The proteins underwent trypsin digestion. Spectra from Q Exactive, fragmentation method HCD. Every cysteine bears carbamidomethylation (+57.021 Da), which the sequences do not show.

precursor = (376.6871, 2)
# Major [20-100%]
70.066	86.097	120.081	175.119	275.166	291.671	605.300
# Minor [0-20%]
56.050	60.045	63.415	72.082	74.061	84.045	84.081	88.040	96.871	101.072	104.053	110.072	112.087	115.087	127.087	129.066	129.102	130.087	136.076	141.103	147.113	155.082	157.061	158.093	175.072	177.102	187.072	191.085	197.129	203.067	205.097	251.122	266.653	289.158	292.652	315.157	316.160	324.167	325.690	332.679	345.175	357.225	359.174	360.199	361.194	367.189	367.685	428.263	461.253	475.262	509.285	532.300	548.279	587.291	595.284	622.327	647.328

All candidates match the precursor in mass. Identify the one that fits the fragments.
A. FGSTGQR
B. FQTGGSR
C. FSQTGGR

Answer: A

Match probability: 99%
Peak annotations: 60.045 is imm S; 74.061 is imm T; 84.045 is imm Q-NH3; 101.072 is imm Q; 112.087 is imm R-NH3; 120.081 is imm F; 158.093 is y1-NH3; 175.119 is y1; 177.102 is a2; 205.097 is b2; 360.199 is y3; 367.685 is precursor-H2O 2+; 548.279 is y5; 587.291 is y6-H2O; 605.300 is y6